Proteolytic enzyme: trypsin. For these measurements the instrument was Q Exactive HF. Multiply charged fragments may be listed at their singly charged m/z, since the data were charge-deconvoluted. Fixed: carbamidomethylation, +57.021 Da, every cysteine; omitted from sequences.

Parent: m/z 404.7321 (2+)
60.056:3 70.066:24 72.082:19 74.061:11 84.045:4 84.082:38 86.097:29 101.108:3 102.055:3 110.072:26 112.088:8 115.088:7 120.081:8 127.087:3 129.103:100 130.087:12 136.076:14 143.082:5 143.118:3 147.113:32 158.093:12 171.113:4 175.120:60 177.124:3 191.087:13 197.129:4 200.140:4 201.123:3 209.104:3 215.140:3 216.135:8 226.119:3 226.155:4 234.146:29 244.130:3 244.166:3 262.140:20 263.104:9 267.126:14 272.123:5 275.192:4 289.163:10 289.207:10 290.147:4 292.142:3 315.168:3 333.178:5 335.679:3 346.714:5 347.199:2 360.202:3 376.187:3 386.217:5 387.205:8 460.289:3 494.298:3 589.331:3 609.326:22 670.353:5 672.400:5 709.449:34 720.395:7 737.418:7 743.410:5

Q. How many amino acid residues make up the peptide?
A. Residue count: 7.

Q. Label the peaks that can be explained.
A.
147.113	y1 +K
234.146	y2 +S
494.298	y4 +FL
609.326	y5 +D
737.418	y6 +K
200.140	b2 +AK
315.168	b3 +D
129.103	y1-H2O
130.087	y1-NH3
216.135	y2-H2O
720.395	y6-NH3
376.187	int(DFL)
84.082	imm(K-NH3)
86.097	imm(L/I)
101.108	imm(K)
120.081	imm(F)

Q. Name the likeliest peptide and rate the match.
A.
#1 AKDFLSK | high

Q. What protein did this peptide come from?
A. Glutamine transport ATP-binding protein GlnQ (glnQ4, A0ABY3YYH6), residues 251 to 257 (shared; other genes: 1).

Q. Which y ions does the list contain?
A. y1, y2, y4, y5 and y6.

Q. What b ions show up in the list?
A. b2 and b3.